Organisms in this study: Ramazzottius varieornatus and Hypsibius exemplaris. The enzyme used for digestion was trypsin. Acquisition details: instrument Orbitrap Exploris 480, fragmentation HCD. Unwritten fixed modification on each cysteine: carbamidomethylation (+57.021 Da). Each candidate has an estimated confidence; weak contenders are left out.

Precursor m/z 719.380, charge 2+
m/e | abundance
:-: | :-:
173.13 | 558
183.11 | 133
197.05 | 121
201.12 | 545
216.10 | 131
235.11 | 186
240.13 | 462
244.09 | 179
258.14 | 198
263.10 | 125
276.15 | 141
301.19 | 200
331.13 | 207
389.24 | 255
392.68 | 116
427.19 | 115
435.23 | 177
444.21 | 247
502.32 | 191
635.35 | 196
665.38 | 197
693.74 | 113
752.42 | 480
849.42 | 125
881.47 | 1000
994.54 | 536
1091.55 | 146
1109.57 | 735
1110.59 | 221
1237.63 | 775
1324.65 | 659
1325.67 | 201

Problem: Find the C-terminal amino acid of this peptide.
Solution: Lysine, symbol K.

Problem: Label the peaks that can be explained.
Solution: 276.15 (y2 +EK) | 389.24 (y3 +L) | 502.32 (y4 +L) | 665.38 (y5 +Y) | 752.42 (y6 +S) | 881.47 (y7 +E) | 994.54 (y8 +I) | 1109.57 (y9 +D) | 1237.63 (y11 +GA) | 1324.65 (y12 +S) | 201.12 (b2 +LS) | 258.14 (b3 +G) | 444.21 (b5 +AD) | 1091.55 (y9-H2O) | 183.11 (b2-H2O) | 240.13 (b3-H2O) | 173.13 (a2) | 216.10 (int(SGA)) | 244.09 (int(GAD)) | 331.13 (int(SGAD))

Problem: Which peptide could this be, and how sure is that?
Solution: LSGADIESYLLEK (confidence 0.99)

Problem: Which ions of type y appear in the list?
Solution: y2, y3, y4, y5, y6, y7, y8, y9, y11 and y12.

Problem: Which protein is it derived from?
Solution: Myosin heavy chain (RvY_17692, A0A1D1W301, Ramazzottius varieornatus), residues 263 to 275 (other genes whose proteins hold it: 4).